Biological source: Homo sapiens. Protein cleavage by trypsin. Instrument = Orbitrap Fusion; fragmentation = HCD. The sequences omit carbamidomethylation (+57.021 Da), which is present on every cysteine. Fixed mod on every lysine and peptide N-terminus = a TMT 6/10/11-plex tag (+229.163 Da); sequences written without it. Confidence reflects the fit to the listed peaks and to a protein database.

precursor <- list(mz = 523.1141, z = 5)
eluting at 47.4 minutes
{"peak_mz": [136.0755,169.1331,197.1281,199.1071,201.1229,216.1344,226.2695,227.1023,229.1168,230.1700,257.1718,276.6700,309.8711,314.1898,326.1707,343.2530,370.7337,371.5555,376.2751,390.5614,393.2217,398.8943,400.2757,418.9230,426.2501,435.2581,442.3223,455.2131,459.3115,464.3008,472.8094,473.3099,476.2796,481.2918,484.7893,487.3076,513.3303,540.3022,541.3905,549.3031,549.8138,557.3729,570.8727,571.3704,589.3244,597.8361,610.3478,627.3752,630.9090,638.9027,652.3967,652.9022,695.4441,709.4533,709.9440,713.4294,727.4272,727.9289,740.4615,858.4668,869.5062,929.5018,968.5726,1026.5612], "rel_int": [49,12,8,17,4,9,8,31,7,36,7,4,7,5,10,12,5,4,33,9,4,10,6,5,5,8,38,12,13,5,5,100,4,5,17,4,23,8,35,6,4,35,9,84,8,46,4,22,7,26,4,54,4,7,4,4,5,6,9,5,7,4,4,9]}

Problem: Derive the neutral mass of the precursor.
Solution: Mass (neutral) 2610.534 Da, computed as (m/z − 1.00728) × 5.

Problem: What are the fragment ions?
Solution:
immonium Y: 136.0755
internal PV-CO: 169.1331
internal PV: 197.1281
internal PE-CO: 199.1071
internal IS: 201.1229
internal PE: 227.1023
internal EV: 229.1168
whole tag: 230.1700
y2++: 257.1718
y3++: 314.1898
internal PEV: 326.1707
y4++: 370.7337
y1: 376.2751
y8+++: 398.8943
b2: 400.2757
y5-H2O++: 426.2501
y5++: 435.2581
internal PEVE: 455.2131
a3: 459.3115
b5-H2O++: 464.3008
b5++: 473.3099
y6-NH3++: 476.2796
y6++: 484.7893
b3: 487.3076
y2: 513.3303
y7-H2O++: 540.3022
b7++: 571.3704
y8-NH3++: 589.3244
y8++: 597.8361
y3-NH3: 610.3478
y3: 627.3752
b8++: 652.9022
y4: 740.4615
y5: 869.5062
y6: 968.5726

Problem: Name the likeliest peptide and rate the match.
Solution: GISTKPVYIPEVELNHK
Reliability: 0.99